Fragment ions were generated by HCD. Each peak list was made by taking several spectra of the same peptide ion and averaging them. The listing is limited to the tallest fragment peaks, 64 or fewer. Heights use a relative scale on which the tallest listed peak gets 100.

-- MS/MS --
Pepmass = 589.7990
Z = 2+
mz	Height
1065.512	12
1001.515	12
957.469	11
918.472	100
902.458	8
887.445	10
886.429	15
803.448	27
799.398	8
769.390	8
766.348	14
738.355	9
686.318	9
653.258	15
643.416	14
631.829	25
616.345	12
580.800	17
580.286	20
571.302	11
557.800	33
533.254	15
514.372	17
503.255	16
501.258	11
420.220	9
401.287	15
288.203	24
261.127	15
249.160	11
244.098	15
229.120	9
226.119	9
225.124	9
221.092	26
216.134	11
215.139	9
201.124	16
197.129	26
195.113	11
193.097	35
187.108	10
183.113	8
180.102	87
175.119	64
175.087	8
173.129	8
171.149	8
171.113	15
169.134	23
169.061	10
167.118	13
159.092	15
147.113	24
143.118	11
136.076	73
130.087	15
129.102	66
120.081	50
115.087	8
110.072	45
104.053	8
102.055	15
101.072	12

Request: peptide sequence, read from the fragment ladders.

Precursor neutral mass is 1177.583 Da (m/z 589.7990, charge state 2+).

From the C-terminus, the y series, with water plus one proton (19.018) as its origin:
y1 175.119: +156.101 = R
y2 288.203: +113.084 = L/I
y3 401.287: +113.084 = L/I
y4 514.372: +113.085 = L/I
y5 643.416: +129.044 = E
y? 803.448: +160.032 = a gap, perhaps C + G
y? 918.472: +115.024 = D
y? 1065.512: +147.040 = M(+15.99)
Delta mass, final y ion to intact peptide (MH+): 113.08 = L/I

That gives LM[Oxidation]D<gap 160.032>ELLLR; these steps do not settle the rest. I and L are not distinguished.

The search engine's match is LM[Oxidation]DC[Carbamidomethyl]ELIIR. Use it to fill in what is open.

C[Carbamidomethyl] accounts for the 160.032 gap (calc. 160.031).
Whole peptide: calculated 1177.584 Da, measured 1177.583.

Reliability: high, 99%
Peak identities: 102.06 [imm(E)], 104.05 [imm(M)], 175.12 [y1], 197.13 [b2-CH4SO], 261.13 [b2], 288.20 [y2], 401.29 [y3], 501.26 [y8-CH4SO++], 514.37 [y4], 533.25 [y8++], 557.80 [precursor-CH4SO++], 580.80 [precursor-H2O++], 643.42 [y5], 803.45 [y6], 918.47 [y7], 1001.52 [y8-CH4SO], 1065.51 [y8]